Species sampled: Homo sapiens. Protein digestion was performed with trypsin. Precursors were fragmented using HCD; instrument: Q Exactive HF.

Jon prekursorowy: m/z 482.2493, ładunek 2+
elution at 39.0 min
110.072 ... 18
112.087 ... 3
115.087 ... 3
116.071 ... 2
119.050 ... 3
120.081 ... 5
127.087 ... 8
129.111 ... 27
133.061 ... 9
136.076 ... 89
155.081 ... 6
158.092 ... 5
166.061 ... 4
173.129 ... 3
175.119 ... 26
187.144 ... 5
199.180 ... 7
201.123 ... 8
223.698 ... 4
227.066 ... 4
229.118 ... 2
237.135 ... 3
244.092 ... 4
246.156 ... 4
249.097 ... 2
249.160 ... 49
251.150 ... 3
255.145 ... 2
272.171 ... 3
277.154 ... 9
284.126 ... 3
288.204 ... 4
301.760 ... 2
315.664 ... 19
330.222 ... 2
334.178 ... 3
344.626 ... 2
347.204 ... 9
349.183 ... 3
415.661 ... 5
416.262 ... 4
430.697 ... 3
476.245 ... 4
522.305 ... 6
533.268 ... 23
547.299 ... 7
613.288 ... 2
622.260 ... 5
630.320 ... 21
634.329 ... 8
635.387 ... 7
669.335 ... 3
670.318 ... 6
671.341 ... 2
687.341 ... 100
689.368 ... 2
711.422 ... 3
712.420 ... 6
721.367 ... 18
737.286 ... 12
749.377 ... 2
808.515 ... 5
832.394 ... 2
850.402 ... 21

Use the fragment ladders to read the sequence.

The precursor is at m/z 482.2493, its charge is 2+, and its neutral mass is 962.484 Da.

Reading the y ions from the C-terminus, with water plus a proton (19.018) as the start:
y1 175.119: +156.101 = R
y2 246.156: +71.037 = A
y3 347.204: +101.048 = T
y4 476.245: +129.041 = E
y5 533.268: +57.023 = G
y6 630.320: +97.052 = P
y7 687.341: +57.021 = G
y8 850.402: +163.061 = Y
From the final y ion to the full peptide (MH+): 113.09 = L/I

b ladder, read from the N-terminal end, beginning with a proton (1.007):
b2 277.154: +276.147 = tentatively L/I + Y, order unknown
b3 334.178: +57.024 = G

Record: peptide LYGPGETAR, matched; mass 962.482 Da, calculated. Telling L from I takes more than these masses.

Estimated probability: 0.99
Peaks accounted for: {"imm R-NH3": 112.087, "int. GP-CO": 127.087, "imm Y": 136.076, "int. GP": 155.081, "y1-NH3+": 158.092, "y1+": 175.119, "y2+": 246.156, "a2+": 249.160, "b2+": 277.154, "int. PGE": 284.126, "y6++": 315.664, "b3+": 334.178, "y3+": 347.204, "y4+": 476.245, "y5+": 533.268, "y6+": 630.320, "y7-H2O+": 669.335, "y7-NH3+": 670.318, "y7+": 687.341, "y8-H2O+": 832.394, "y8+": 850.402}